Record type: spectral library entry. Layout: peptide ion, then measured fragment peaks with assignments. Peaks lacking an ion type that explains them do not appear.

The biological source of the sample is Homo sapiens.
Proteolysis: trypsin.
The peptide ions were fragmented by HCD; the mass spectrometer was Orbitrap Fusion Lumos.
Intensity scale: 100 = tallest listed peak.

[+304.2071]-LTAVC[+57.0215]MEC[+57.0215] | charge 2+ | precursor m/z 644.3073
179.049 76 y1
233.096 5 internal ME-28
261.091 10 internal ME
264.084 10 internal C[+57.0215]M-28
290.081 61 y2-18
292.078 10 internal C[+57.0215]M
305.215 5 whole tag
308.091 11 y2
390.304 7 a1
418.299 31 b1
421.121 14 y3-18
439.132 6 y3
501.336 5 b2-18
519.347 27 b2
562.389 8 a3
572.373 9 b3-18
590.384 94 b3
661.457 12 a4
689.452 100 b4
821.488 18 a5
849.482 70 b5
952.527 5 a6
980.522 11 b6
1081.570 4 a7
1109.564 11 b7
Est. probability: 0.99

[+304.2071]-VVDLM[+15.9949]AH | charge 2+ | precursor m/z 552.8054
110.072 33 H immonium
156.077 100 y1
209.103 7 y2-18
227.114 33 y2
305.215 9 whole tag
310.151 7 y3-64
376.288 8 a1
404.283 24 b1
423.235 8 y4-64
487.233 5 y4
503.352 14 b2
520.807 42 precursor-64(2+)
590.384 8 a3
618.379 69 b3
703.468 7 a4
731.463 51 b4
814.500 28 b5-64
878.497 18 b5
885.537 19 b6-64
949.533 25 b6
Est. probability: 0.99

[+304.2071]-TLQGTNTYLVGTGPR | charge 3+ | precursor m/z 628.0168
136.076 35 Y immonium
198.087 9 internal TN-18
216.098 17 internal TN
312.167 15 y3-17
329.193 17 y3
406.263 40 b1
430.240 11 y4
487.262 84 y5
519.347 55 b2
586.330 93 y6
647.405 53 b3
699.414 100 y7
704.427 30 b4
787.464 13 b5-18
805.475 32 b5
862.477 68 y8
919.516 16 b6
963.525 32 y9
1002.554 20 b7-18
1020.564 14 b7
1059.555 10 y10-18
1060.544 11 y10-17
1077.568 27 y10
1218.615 8 y12-17
1235.638 9 y12
Est. probability: 0.99

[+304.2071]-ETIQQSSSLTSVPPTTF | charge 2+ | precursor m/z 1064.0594
195.112 3 internal PP
199.107 3 internal PT
203.102 3 internal TT
267.134 4 y2
296.160 4 internal PPT
397.208 4 internal PPTT
434.257 3 b1
465.234 10 y4
535.305 5 b2
544.276 3 y5-18
562.287 100 y5
648.389 9 b3
776.448 12 b4
904.506 11 b5
991.539 6 b6
1078.572 5 b7
1147.592 6 b8-18
1165.603 6 b8
1250.690 2 a9
1260.676 6 b9-18
1278.687 6 b9
1361.722 4 b10-18
1379.734 8 b10
1438.767 2 a11
1448.755 15 b11-18
1466.767 7 b11
1547.825 12 b12-18
1565.834 2 b12
Est. probability: 0.99

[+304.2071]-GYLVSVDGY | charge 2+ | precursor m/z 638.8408
136.076 51 Y immonium
182.081 76 y1
239.102 42 y2
302.134 24 internal SVD
305.214 11 whole tag
354.129 11 y3
362.236 17 b1
497.305 14 a2
525.300 100 b2
610.389 15 a3
737.452 67 b4
806.474 55 b5-18
824.484 40 b5
Est. probability: 0.99

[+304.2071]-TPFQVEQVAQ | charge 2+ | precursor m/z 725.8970
120.081 6 F immonium
147.076 26 y1
200.139 6 internal QV-28
201.087 7 y2-17
218.113 28 y2
228.134 6 internal QV
229.118 13 internal VE
240.098 15 internal EQ-18
258.109 10 internal EQ
339.166 6 internal QVE-18
357.177 15 internal QVE
373.187 17 internal PFQ
406.263 60 b1
650.384 43 b3
750.448 7 a4
778.442 100 b4
877.510 35 b5
1006.552 37 b6
1106.618 5 a7
1134.611 24 b7
Est. probability: 0.99